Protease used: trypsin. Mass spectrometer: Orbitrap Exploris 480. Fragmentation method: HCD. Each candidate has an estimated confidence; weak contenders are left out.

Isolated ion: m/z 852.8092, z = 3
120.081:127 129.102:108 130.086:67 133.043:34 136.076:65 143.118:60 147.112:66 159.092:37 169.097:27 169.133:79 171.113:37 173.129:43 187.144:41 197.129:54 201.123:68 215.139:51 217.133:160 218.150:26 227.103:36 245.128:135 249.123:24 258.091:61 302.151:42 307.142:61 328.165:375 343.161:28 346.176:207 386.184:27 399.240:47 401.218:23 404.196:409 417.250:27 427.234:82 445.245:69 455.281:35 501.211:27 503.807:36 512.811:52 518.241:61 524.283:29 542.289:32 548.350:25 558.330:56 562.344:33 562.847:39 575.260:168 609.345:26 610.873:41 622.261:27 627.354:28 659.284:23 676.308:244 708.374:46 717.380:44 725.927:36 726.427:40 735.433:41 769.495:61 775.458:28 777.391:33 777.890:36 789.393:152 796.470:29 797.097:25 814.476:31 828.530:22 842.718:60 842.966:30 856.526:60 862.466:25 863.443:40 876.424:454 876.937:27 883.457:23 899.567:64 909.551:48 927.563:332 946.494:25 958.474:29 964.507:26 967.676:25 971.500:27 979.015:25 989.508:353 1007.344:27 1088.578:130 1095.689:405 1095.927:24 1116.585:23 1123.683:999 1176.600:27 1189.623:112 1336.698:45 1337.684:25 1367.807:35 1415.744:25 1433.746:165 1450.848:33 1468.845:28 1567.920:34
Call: LTLTRLASAPVPFTVLSLTGNPC(+57.02)K (confidence 99%)
PTMs: carbamidomethylation on C23
Elemental formula: C115H194N30O33S
Monoisotopic mass: 2555.4145 Da
Error: -3.4 ppm
Marked peaks: 120.081 immonium F; 129.102 y1-H2O; 130.086 y1-NH3; 133.043 immonium C(cam); 147.112 y1; 169.097 int(AP); 173.129 int(TV-CO); 187.144 a2; 197.129 b2-H2O; 201.123 int(TV); 215.139 b2; 217.133 int(PF-CO); 245.128 int(PF); 249.123 int(FT); 258.091 int(PC(+57.02)); 307.142 y2; 328.165 int(PFT-H2O); 346.176 int(PFT); 386.184 y3-H2O; 404.196 y3; 445.245 int(VPFT); 455.281 b9-H2O++; 501.211 y4-NH3; 503.807 b10-H2O++; 512.811 b10++; 518.241 y4; 558.330 int(PFTVL); 562.344 b11++; 562.847 b11++ isotope; 575.260 y5; 610.873 b12++; 659.284 y6-NH3; 676.308 y6; 708.374 y13-H2O++; 717.380 y13++; 725.927 b14-H2O++; 726.427 b14-H2O++ isotope; 769.495 b7; 775.458 b15-H2O++; 789.393 y7; 828.530 a8; 856.526 b8; 876.424 y8; 899.567 a9; 909.551 b9-H2O; 927.563 b9; 971.500 y9-H2O; 989.508 y9; 1088.578 y10; 1095.689 a11; 1123.683 b11; 1189.623 y11; 1336.698 y12; 1367.807 b13; 1415.744 y13-H2O; 1433.746 y13; 1450.848 b14-H2O; 1468.845 b14; 1567.920 b15